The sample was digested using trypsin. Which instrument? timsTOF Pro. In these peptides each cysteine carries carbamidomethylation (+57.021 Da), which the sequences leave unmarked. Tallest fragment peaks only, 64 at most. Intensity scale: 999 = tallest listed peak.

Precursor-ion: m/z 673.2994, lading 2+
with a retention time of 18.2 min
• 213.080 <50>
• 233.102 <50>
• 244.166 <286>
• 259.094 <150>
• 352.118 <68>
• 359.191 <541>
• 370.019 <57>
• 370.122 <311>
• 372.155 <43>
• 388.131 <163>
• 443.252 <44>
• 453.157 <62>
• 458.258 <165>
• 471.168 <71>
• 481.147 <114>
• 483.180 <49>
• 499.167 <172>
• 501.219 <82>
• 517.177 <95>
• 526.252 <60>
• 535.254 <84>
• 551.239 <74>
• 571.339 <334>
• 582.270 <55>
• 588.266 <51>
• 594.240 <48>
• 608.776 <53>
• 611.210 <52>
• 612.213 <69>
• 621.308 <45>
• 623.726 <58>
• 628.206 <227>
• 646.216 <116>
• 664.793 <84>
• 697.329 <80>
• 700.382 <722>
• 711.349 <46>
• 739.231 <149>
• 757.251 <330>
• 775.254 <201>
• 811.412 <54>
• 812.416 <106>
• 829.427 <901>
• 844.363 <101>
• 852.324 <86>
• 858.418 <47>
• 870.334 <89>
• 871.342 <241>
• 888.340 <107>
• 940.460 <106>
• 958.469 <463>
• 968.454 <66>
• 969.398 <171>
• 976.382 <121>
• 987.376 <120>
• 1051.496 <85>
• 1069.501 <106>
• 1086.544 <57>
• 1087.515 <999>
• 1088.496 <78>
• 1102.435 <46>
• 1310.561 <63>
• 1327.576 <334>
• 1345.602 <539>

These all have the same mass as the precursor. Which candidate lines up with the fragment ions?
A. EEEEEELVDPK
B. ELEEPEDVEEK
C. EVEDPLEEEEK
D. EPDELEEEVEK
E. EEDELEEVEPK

The answer is EEEEEELVDPK, option A. Matched b and y ions by option: 16 for A, 2 for B, 1 for C, 2 for D and 5 for E.

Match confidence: 99%
Ions assigned: 1087.515: y9 | 829.427: y7 | 700.382: y6 | 359.191: y3 | 958.469: y8 | 571.339: y5 | 757.251: b6-H2O | 370.122: b3-H2O | 244.166: y2 | 628.206: b5-H2O | 775.254: b6 | 499.167: b4-H2O | 969.398: b8-H2O | 458.258: y4 | 388.131: b3 | 259.094: b2 | 646.216: b5 | 888.340: b7 | 940.460: y8-H2O | 1069.501: y9-H2O | 517.177: b4 | 870.334: b7-H2O | 664.793: precursor-NH3^2 | 535.254: y9-H2O^2 | 501.219: internal EEEL | 811.412: y7-H2O | 608.776: y10^2 | 1102.435: b9